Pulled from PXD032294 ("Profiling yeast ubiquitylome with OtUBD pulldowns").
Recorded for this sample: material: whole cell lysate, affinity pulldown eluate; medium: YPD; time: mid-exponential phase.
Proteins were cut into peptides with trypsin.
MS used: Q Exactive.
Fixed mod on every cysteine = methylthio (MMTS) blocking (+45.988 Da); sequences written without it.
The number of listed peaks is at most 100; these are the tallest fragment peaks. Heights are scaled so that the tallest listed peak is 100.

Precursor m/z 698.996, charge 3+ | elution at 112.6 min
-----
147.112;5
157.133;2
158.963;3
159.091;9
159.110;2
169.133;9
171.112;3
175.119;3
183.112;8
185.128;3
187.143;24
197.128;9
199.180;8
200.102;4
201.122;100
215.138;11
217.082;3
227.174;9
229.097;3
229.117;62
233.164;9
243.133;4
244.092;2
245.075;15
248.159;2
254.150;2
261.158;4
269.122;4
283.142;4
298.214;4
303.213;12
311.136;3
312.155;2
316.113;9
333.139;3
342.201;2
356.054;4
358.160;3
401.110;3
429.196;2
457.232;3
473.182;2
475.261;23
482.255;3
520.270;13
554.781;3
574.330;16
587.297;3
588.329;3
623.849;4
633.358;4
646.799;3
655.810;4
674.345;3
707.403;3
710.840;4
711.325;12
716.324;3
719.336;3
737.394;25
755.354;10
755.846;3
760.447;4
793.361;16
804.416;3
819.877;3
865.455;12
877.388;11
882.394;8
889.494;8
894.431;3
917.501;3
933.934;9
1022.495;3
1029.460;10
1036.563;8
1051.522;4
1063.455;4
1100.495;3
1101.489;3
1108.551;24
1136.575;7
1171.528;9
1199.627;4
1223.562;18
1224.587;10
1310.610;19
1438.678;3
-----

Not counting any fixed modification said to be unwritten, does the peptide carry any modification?
Yes; deamidation on N9.

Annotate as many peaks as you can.
201.122 (a2), 229.117 (b2), 737.394 (y6), 1108.551 (y9), 475.261 (y4), 1310.610 (y11), 1223.562 (y10), 574.330 (y5), 245.075 (int. DE), 711.325 (y12-17^2+), 303.213 (y2), 865.455 (y7), 877.388 (y15^2+), 755.354 (y13^2+), 227.174 (int. LI), 316.113 (int. DEA), 933.934 (y16^2+), 159.091 (imm. W), 199.180 (int. LI-28), 147.112 (y1), 710.840 (y12-18^2+), 655.810 (y11^2+), 1051.522 (y8), 200.102 (int. AQ), 217.082 (int. DE-28), 819.877 (y14^2+), 554.781 (y9^2+), 358.160 (int. IDE), 1438.678 (y12), 646.799 (y11-18^2+), 457.232 (b4), 342.201 (b3), 429.196 (int. IDEA)

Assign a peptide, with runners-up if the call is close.
DLIDEAQSN[Deamidated]GWQYVGDRK (0.99)

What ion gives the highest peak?
At m/z 201.122: a2, corresponding to the first 2 residues (DL), charge 1+, minus CO.

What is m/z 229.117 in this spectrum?
The signal at m/z 229.117 corresponds to b2, namely the first 2 residues (DL), charge 1+.